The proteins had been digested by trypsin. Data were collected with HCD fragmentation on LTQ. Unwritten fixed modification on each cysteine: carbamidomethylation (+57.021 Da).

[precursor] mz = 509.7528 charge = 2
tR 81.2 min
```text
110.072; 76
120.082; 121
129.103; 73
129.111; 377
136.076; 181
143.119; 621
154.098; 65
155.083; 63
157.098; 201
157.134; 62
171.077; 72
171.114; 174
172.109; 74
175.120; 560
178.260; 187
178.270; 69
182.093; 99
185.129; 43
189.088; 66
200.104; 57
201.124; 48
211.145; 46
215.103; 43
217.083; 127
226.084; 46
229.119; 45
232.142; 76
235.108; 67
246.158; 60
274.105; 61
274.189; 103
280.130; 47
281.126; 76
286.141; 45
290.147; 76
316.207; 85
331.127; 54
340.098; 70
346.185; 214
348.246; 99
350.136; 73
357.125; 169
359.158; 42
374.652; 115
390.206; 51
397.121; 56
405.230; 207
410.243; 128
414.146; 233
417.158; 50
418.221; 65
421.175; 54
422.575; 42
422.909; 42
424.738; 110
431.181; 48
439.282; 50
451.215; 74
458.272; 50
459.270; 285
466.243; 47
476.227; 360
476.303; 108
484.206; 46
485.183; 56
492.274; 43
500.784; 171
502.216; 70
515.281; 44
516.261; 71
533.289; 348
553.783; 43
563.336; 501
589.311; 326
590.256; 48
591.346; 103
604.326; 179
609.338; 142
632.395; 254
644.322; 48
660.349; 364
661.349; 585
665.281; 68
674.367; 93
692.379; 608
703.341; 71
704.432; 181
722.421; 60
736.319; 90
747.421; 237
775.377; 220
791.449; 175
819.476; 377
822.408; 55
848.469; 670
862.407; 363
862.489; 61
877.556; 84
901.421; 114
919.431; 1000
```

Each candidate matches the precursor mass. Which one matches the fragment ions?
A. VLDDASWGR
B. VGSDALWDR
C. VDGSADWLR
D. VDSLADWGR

B, sequence VGSDALWDR.

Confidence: 0.99
Marked peaks:
- y1, 175.120
- y2, 290.147
- y3, 476.227
- y4, 589.311
- y5, 660.349
- y6, 775.377
- y7, 862.407
- y8, 919.431
- b2, 157.098
- b4, 359.158
- y8-H2O, 901.421
- y8-H2O(2+), 451.215
- a2, 129.103
- SDA internal, 274.105
- GSDA internal, 331.127